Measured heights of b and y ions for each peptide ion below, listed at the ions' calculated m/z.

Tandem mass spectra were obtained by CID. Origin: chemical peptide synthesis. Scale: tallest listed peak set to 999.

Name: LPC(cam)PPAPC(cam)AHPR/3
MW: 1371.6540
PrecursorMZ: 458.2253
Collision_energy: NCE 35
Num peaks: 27
175.119 74 y1+
205.119 25 y3++
211.144 42 b2+
272.172 91 y2+
320.653 57 y5++
369.179 555 y6++
371.175 238 b3+
404.698 39 y7++
409.231 168 y3+
453.224 47 y8++
468.228 58 b4+
480.268 78 y4+
501.751 999 y9++
551.252 64 b10++
565.280 86 b5+
581.766 449 y10++
599.778 54 b11++
630.292 156 y11++
636.317 218 b6+
640.298 95 y5+
733.370 42 b7+
737.351 105 y6+
808.388 10 y7+
893.401 4 b8+
905.441 4 y8+
964.438 11 b9+
1002.494 3 y9+

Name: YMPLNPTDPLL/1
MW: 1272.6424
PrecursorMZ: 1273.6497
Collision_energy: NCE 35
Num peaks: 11
457.266 10 y4+
505.248 36 b4+
619.291 195 b5+
655.366 651 y6+
716.344 15 b6+
769.409 136 y7+
817.391 31 b7+
932.418 999 b8+
979.546 938 y9+
1029.471 12 b9+
1142.555 438 b10+

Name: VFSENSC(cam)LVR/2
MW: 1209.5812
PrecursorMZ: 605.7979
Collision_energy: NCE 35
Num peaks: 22
175.119 37 y1+
247.144 182 b2+
274.187 73 y2+
317.671 1 y5++
334.176 44 b3+
374.692 2 y6++
387.271 48 y3+
439.213 4 y7++
463.219 33 b4+
482.729 162 y8++
547.302 130 y4+
556.264 157 y9++
577.262 42 b5+
634.334 122 y5+
664.294 19 b6+
748.377 215 y6+
824.324 9 b7+
877.420 113 y7+
937.408 32 b8+
964.452 999 y8+
1036.477 121 b9+
1111.520 25 y9+

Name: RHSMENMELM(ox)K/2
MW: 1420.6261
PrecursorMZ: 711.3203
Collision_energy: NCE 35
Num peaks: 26
294.148 129 y2+
294.167 129 b2+
378.166 36 b6++
381.199 65 b3+
391.183 15 y6++
407.232 190 y3+
508.208 155 b8++
512.240 66 b4+
521.224 13 y8++
536.275 35 y4+
564.740 352 y9++
564.750 352 b9++
633.270 85 y10++
638.268 295 b10++
641.282 218 b5+
667.315 999 y5+
755.325 122 b6+
781.358 177 y6+
886.366 192 b7+
910.401 49 y7+
1015.408 579 b8+
1041.441 10 y8+
1128.473 808 y9+
1128.492 808 b9+
1265.532 111 y10+
1275.528 166 b10+

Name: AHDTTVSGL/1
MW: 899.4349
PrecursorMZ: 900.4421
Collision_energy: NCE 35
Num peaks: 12
276.155 5 y3+
324.130 38 b3+
375.224 3 y4+
425.178 101 b4+
476.271 31 y5+
526.226 167 b5+
577.319 56 y6+
625.294 999 b6+
692.346 28 y7+
712.326 485 b7+
769.348 414 b8+
829.405 53 y8+

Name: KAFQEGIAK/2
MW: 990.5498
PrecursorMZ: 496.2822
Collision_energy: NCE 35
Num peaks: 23
147.113 64 y1+
194.631 2 y4++
200.139 72 b2+
218.150 117 y2+
238.137 1 b4++
259.153 5 y5++
323.182 11 y6++
331.169 39 b6++
331.234 39 y3+
347.208 51 b3+
388.255 314 y4+
396.716 40 y7++
423.229 50 b8++
432.235 83 y8++
475.266 131 b4+
517.298 116 y5+
604.309 76 b5+
645.357 130 y6+
661.330 46 b6+
774.414 180 b7+
792.425 505 y7+
845.452 329 b8+
863.462 999 y8+

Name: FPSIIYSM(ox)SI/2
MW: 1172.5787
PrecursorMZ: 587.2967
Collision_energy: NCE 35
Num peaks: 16
219.134 176 y2+
245.128 82 b2+
332.160 29 b3+
366.169 78 y3+
445.245 178 b4+
453.201 721 y4+
558.329 999 b5+
616.265 942 y5+
721.392 737 b6+
729.349 166 y6+
808.424 108 b7+
842.433 7 y7+
929.465 29 y8+
955.459 389 b8+
1026.518 13 y9+
1042.491 432 b9+

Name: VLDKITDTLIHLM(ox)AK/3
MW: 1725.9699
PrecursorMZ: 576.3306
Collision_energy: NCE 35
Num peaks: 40
183.096 28 y3++
213.160 60 b2+
218.150 29 y2+
239.638 3 y4++
285.186 5 b5++
308.168 205 y5++
328.187 82 b3+
364.710 283 y6++
365.185 283 y3+
393.224 14 b7++
421.252 34 y7++
443.748 205 b8++
456.282 57 b4+
471.776 999 y8++
478.269 302 y4+
500.290 79 b9++
529.289 88 y9++
569.366 120 b5+
579.813 13 y10++
615.328 576 y5+
625.361 154 b11++
636.355 385 y11++
670.413 24 b6+
681.903 28 b12++
700.403 206 y12++
728.412 338 y6+
755.421 64 b13++
757.916 889 y13++
785.440 374 b7+
790.939 183 b14++
814.458 103 y14++
841.496 38 y7+
886.488 132 b8+
942.544 177 y8+
999.572 214 b9+
1057.571 14 y9+
1112.656 80 b10+
1158.619 26 y10+
1271.703 4 y11+
1362.799 1 b12+

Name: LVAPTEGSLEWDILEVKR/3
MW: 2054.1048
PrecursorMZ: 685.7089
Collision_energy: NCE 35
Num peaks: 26
213.160 45 b2+
284.197 48 b3+
303.214 1 y2+
379.250 1 y6++
381.250 3 b4+
402.282 2 y3+
482.297 4 b5+
531.325 2 y4+
611.340 7 b6+
644.409 4 y5+
668.361 15 b7+
722.893 28 y12++
755.393 1 b8+
757.493 2 y6+
787.415 12 y13++
837.938 20 y14++
868.477 2 b9+
872.520 2 y7+
886.465 614 y15++
921.983 999 y16++
941.004 2 b17++
971.518 24 y17++
997.520 2 b10+
1058.599 1 y8+
1187.642 1 y9+
1444.779 1 y12+

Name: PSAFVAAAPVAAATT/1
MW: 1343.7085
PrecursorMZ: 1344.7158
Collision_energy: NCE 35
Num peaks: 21
403.198 15 b4+
434.225 24 y5+
502.266 83 b5+
533.293 3 y6+
573.303 152 b6+
630.346 465 y7+
644.340 281 b7+
701.383 213 y8+
715.377 999 b8+
772.420 56 y9+
812.430 85 b9+
843.457 71 y10+
911.499 447 b10+
942.525 33 y11+
982.536 490 b11+
1053.573 714 b12+
1089.594 14 y12+
1124.610 899 b13+
1160.631 13 y13+
1225.658 871 b14+
1247.663 15 y14+

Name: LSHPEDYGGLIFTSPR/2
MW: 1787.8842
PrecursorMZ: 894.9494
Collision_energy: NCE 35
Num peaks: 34
272.172 9 y2+
338.182 107 b3+
359.204 22 y3+
435.235 1 b4+
460.251 25 y4+
474.269 1 y9++
555.801 1 y10++
564.278 7 b5+
591.793 1 b11++
607.320 144 y5+
613.314 1 y11++
677.836 1 y12++
679.305 91 b6+
720.404 62 y6+
726.362 166 y13++
759.367 1 b14++
794.891 430 y14++
807.894 1 b15++
833.488 17 y7+
838.407 50 y15++
842.368 65 b7+
890.509 9 y8+
947.531 170 y9+
956.411 9 b9+
1069.495 43 b10+
1110.594 216 y10+
1182.579 98 b11+
1225.621 94 y11+
1329.647 38 b12+
1354.664 93 y12+
1430.695 26 b13+
1451.717 999 y13+
1517.727 14 b14+
1588.775 3 y14+

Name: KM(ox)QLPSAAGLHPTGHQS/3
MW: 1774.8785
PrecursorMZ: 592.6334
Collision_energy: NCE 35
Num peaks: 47
186.087 6 y3++
234.108 62 y2+
259.144 22 b4++
265.122 7 y5++
276.138 40 b2+
307.670 28 b5++
313.648 44 y6++
351.186 8 b6++
371.167 46 y3+
382.178 83 y7++
404.196 16 b3+
422.223 19 b8++
428.189 28 y4+
438.720 46 y8++
467.230 31 y9++
502.749 39 y10++
507.276 36 b10++
517.280 101 b4+
529.237 105 y5+
538.268 61 y11++
581.784 246 y12++
614.333 166 b5+
624.332 102 b12++
626.289 416 y6+
630.310 340 y13++
674.856 33 b13++
686.852 91 y14++
701.365 36 b6+
703.366 84 b14++
750.881 68 y15++
763.348 204 y7+
771.896 999 b15++
772.402 999 b7+
824.399 458 y16++
835.925 119 b16++
843.439 33 b8+
876.432 386 y8+
900.461 66 b9+
933.454 37 y9+
1004.491 14 y10+
1013.545 138 b10+
1075.528 3 y11+
1150.604 12 b11+
1162.560 4 y12+
1259.613 35 y13+
1372.697 1 y14+
1405.726 1 b14+

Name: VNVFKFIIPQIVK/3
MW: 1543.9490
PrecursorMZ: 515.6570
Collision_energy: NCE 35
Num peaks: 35
147.113 1 y1+
180.136 1 y3++
214.119 89 b2+
244.166 1 y4++
246.181 3 y2+
292.692 259 y5++
313.187 43 b3+
349.234 63 y6++
359.265 14 y3+
368.213 5 b6++
405.776 3 y7++
424.755 71 b7++
460.255 40 b4+
479.310 11 y8++
481.297 160 b8++
487.324 13 y4+
529.823 1 b9++
543.358 12 y9++
584.377 999 y5+
588.350 18 b5+
593.853 5 b10++
616.892 272 y10++
650.395 24 b11++
666.426 328 y11++
697.461 101 y6+
699.929 17 b12++
723.448 101 y12++
735.419 37 b6+
810.545 13 y7+
848.503 231 b7+
957.613 10 y8+
961.587 86 b8+
1085.708 1 y9+
1186.698 1 b10+
1299.782 1 b11+

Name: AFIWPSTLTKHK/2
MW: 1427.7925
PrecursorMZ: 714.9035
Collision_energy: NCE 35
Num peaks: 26
219.113 66 b2+
284.172 31 y2+
332.197 151 b3+
364.227 1 y6++
412.267 11 y3+
456.269 54 y8++
513.314 36 y4+
518.276 181 b4+
549.309 270 y9++
573.321 11 b10++
605.851 180 y10++
615.329 22 b5+
626.398 28 y5+
641.851 32 b11++
679.385 51 y11++
702.361 10 b6+
727.446 19 y6+
803.409 10 b7+
814.478 68 y7+
911.531 999 y8+
916.493 17 b8+
1017.540 12 b9+
1097.610 183 y9+
1145.635 27 b10+
1210.694 29 y10+
1282.694 8 b11+